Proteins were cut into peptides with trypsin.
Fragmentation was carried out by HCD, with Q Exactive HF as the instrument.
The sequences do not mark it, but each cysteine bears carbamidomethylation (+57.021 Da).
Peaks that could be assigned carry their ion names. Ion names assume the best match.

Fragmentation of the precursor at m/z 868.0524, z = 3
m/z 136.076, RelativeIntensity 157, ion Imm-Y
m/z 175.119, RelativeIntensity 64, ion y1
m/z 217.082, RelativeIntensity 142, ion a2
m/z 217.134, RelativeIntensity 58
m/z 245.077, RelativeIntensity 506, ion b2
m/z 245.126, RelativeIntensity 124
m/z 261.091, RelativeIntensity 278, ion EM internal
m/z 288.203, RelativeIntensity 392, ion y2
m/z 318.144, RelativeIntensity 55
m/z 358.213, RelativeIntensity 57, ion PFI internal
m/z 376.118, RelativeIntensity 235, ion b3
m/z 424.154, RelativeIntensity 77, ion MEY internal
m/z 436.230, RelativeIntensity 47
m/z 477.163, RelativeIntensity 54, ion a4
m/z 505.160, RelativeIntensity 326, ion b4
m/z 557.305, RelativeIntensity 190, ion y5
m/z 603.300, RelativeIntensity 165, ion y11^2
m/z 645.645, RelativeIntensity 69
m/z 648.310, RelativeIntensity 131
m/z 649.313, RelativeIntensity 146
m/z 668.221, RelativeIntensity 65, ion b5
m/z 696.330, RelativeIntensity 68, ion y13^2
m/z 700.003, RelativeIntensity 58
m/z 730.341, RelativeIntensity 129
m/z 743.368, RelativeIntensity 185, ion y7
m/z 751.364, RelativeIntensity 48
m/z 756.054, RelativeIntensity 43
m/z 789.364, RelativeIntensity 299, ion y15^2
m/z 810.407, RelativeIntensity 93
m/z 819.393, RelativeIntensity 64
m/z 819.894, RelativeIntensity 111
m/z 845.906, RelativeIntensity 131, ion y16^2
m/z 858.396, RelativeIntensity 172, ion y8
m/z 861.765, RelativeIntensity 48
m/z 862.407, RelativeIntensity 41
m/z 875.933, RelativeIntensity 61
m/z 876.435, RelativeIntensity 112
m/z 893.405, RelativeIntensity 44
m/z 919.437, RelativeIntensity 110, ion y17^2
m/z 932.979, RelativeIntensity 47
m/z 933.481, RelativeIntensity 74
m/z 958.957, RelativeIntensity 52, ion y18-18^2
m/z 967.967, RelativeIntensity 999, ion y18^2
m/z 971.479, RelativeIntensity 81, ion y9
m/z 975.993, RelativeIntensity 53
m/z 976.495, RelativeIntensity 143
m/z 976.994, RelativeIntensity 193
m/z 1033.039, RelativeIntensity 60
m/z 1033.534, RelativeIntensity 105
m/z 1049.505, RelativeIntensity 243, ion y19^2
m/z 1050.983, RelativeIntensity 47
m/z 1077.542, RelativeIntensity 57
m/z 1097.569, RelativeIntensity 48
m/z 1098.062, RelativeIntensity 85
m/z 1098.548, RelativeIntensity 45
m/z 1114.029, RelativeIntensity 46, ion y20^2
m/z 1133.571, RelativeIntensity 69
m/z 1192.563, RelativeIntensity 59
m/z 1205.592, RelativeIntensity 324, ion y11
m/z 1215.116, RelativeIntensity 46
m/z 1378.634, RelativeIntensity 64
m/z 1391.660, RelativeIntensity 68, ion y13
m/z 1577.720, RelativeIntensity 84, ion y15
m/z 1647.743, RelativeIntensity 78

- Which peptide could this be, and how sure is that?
  DEMEYPFIGEGEPHIDGEPGDLR
Probability: 0.99
Lower-ranked matches: none in contention

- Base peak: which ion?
  m/z 967.967 is identified as y18^2, representing the last 18 residues (PFIGEGEPHIDGEPGDLR), charge 2+.

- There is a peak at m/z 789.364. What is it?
  Assignment for m/z 789.364: y15^2, i.e. the last 15 residues (GEGEPHIDGEPGDLR), charge 2+.